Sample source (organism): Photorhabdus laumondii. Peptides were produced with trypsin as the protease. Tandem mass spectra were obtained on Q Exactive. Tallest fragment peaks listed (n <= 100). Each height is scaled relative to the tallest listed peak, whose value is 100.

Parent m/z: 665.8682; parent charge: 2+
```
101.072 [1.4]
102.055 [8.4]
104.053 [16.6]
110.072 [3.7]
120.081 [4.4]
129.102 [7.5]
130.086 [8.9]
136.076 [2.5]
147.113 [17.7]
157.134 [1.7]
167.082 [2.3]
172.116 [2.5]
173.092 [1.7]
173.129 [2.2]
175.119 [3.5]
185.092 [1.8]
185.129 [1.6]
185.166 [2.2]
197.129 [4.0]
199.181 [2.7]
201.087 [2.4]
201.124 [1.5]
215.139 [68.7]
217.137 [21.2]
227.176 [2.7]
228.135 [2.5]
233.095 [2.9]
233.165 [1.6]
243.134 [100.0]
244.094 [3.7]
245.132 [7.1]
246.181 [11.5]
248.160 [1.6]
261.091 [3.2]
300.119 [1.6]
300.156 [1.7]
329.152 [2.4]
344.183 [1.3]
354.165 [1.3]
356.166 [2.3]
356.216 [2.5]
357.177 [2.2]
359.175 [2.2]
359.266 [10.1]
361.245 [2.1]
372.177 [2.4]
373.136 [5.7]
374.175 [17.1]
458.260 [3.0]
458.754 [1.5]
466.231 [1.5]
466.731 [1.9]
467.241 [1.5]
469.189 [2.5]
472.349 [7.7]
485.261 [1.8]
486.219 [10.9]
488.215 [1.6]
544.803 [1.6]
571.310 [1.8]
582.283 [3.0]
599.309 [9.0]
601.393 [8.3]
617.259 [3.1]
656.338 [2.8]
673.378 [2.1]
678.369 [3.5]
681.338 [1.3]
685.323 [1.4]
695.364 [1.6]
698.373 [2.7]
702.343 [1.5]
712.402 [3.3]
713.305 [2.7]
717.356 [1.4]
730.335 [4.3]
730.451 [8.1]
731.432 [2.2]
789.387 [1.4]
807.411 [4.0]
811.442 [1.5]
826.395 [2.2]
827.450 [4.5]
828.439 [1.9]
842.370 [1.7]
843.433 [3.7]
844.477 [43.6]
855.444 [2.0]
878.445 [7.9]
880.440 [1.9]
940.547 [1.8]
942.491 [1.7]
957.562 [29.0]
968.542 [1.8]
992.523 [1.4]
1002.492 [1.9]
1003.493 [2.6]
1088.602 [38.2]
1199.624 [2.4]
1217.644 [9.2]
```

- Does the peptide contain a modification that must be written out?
  Modifications to report: none.

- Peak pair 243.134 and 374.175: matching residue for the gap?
  Delta = 131.041; match: methionine (M) (residue mass 131.040).

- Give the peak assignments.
  imm E at 102.055, imm M at 104.053, y1-H2O at 129.102, y1-NH3 at 130.086, y1 at 147.113, internal-LL-CO at 199.181, a2 at 215.139, internal-ML-CO at 217.137, internal-LL at 227.176, internal-LN at 228.135, internal-EM-CO at 233.095, b2 at 243.134, internal-NE at 244.094, internal-ML at 245.132, y2 at 246.181, internal-EM at 261.091, internal-EEL-H2O at 354.165, b3-H2O at 356.166, internal-ELL at 356.216, internal-LNE at 357.177, internal-MLN at 359.175, y3 at 359.266, internal-EEL at 372.177, internal-NEE at 373.136, b3 at 374.175, y4 at 472.349, internal-EELL at 485.261, internal-LNEE at 486.219, internal-EMLN at 488.215, y9²⁺ at 544.803, y5 at 601.393, y7-NH3 at 827.450, y7 at 844.477, y8 at 957.562, y9 at 1088.602, y10-H2O at 1199.624, y10 at 1217.644

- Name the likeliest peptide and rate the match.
  LEMLNEELLVK, probability 99%
Probably mixed in: MNKTELVDAIAESTELTK/3 at m/z 665.01, with y2 at 248.160, y3 at 361.245, y6 at 678.369, b6 at 717.356, y7 at 807.411, y8 at 878.445, b9 at 1002.492